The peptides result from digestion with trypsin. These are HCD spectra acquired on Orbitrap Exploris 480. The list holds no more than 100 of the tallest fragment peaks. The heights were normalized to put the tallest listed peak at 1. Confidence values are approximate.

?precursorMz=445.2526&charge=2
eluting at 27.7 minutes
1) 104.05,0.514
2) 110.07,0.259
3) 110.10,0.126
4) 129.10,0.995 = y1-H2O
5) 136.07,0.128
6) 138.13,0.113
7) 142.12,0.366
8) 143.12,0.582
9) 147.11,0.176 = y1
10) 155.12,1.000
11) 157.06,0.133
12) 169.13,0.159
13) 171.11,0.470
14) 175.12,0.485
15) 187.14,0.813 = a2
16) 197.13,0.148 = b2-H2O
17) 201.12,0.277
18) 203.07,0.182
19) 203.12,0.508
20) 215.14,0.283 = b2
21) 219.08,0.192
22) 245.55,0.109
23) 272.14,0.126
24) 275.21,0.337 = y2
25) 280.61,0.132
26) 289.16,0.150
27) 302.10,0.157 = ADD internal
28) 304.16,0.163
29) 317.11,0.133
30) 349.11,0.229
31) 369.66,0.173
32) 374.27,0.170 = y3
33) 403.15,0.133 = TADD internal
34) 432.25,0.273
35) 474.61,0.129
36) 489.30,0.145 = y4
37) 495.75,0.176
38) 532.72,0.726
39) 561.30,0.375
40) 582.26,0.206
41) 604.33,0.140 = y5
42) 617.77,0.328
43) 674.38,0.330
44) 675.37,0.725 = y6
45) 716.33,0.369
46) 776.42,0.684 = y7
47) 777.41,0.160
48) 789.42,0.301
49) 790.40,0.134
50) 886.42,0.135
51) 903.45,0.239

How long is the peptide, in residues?
The peptide is 8 residues long.

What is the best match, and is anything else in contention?
1. LTADDVKK | secure

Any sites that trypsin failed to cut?
1, namely after K7.

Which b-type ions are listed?
b2.

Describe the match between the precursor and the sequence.
That is an error of -1.1 ppm, since the calculated m/z is 445.2531.